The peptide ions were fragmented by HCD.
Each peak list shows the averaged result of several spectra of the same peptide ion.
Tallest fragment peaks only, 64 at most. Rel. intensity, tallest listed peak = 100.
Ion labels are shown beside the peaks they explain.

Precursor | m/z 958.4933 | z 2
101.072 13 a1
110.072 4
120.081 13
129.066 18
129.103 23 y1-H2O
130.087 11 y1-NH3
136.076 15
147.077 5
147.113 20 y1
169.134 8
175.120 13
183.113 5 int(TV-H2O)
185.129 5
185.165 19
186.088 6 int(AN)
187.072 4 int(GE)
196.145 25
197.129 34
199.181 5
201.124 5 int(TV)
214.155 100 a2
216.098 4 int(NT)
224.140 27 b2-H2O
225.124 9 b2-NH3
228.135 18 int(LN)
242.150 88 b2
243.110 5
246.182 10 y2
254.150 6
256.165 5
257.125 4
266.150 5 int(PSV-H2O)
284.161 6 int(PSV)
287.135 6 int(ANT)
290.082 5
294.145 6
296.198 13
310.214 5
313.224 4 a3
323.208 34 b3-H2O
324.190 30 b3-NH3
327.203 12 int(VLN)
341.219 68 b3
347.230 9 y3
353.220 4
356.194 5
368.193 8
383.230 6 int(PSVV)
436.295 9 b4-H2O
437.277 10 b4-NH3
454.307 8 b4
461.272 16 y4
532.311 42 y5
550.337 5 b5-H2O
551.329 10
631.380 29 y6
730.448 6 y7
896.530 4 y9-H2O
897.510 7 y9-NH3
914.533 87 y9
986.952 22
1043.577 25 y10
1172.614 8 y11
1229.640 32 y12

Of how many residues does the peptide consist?
Its length is 18 residues.

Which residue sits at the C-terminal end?
Lysine, K.

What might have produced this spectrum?
QIVLNC(+15.99)GEEPSVVANTVK
P(correct): 99%

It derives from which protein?
Chaperonin GroEL (groEL, P0A6F5), residues 453 to 470.

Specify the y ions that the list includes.
y1, y2, y3, y4, y5, y6, y7, y9, y10, y11 and y12.

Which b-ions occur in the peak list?
b2, b3 and b4.